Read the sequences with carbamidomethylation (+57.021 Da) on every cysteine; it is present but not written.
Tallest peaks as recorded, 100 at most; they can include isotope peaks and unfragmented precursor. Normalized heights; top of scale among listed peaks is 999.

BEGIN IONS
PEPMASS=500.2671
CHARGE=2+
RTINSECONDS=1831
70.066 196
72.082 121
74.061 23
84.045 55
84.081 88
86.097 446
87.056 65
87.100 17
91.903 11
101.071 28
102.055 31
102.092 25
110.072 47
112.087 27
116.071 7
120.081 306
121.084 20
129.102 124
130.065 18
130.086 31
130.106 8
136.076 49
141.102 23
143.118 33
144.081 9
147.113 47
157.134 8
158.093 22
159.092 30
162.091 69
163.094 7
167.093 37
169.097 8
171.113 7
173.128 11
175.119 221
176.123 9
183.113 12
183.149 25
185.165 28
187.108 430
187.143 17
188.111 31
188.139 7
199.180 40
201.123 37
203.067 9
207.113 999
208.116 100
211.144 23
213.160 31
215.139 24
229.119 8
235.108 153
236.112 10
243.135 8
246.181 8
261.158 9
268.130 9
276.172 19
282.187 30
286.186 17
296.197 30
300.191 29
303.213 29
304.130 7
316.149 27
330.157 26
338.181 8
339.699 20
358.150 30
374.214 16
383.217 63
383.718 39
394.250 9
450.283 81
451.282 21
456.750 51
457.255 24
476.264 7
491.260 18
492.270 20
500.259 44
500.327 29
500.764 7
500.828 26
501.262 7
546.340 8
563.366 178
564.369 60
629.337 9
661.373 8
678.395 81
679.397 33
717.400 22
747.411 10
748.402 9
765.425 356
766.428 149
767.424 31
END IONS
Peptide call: SFSDLFKR
Chance of being right: 0.99
Modified residues: none; Share of listed intensity explained: 65%; Bond coverage: 7 of 7; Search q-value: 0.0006; Protein: Transforming acidic coiled-coil-containing protein 3 (TACC3, Q9Y6A5); Residues: 721-728; Species: Homo sapiens; Measured neutral mass: 998.520 Da
Annotated peaks:
  175.119 y1
  303.213 y2
  450.283 y3
  563.366 y4
  282.187 y4²⁺
  678.395 y5
  339.699 y5²⁺
  765.425 y6
  383.217 y6²⁺
  456.750 y7²⁺
  235.108 b2
  158.093 y1-NH3
  286.186 y2-NH3
  546.340 y4-NH3
  661.373 y5-NH3
  747.411 y6-H2O
  748.402 y6-NH3
  374.214 y6-H2O²⁺
  304.130 b3-H2O
  207.113 a2
  491.260 precursor-H2O²⁺
  201.123 internal DL-CO
  203.067 internal SD
  229.119 internal DL
  261.158 internal LF
  276.172 internal FK
  316.149 internal SDL
  84.081 Imm-K-NH3
  86.097 Imm-L/I
  112.087 Imm-R-NH3
  120.081 Imm-F
  87.100 Imm-L/I M+1
  121.084 Imm-F M+1
  176.123 y1 M+1
  208.116 a2 M+1
  236.112 b2 M+1
  383.718 y6²⁺ M+1
  451.282 y3 M+1
  457.255 y7²⁺ M+1
  564.369 y4 M+1
  679.397 y5 M+1
  766.428 y6 M+1
  767.424 y6 M+2

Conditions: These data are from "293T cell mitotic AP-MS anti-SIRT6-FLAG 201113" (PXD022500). The sample under study is from Homo sapiens. Sample conditions: strain: HEK293T; material: cells; treatment: paclitaxel (mitotic arrest); time: mitosis; medium: DMEM with 10% fetal bovine serum; extract: anti-FLAG immunoprecipitation, in-gel digest. Cleavage enzyme: trypsin. Fragment spectra were generated by HCD and measured on Q Exactive HF.